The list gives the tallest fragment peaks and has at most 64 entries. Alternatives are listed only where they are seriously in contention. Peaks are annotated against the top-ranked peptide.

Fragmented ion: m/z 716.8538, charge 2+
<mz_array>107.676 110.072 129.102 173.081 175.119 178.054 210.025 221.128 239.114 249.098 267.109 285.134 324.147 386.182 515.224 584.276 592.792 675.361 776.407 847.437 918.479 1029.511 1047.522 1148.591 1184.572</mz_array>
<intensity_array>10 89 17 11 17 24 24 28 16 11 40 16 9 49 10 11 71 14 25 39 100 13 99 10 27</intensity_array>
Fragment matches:
y1 +R	175.119
y5	675.361
y6 +T	776.407
y7 +A	847.437
y8 +A	918.479
y9 +E	1047.522
y10 +H	1184.572
y10 2+	592.792
b3 +TFH	386.182
b4 +E	515.224
y9-H2O	1029.511
y10-NH3 2+	584.276
a2	221.128
int. HE-CO	239.114
int. HE-H2O	249.098
int. HE	267.109
int. FH	285.134
H immonium	110.072
Leading candidate: TFHEAATSHYIR - 99%
Modifications: none | Formula: C64H93N19O19 | Monoisotopic mass: 1431.6895 Da | Precursor mass error: +2.5 ppm | Bonds covered: 7 of 11 | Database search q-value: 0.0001

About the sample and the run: Proteins were digested with trypsin. Spectra were recorded on Q Exactive using HCD fragmentation.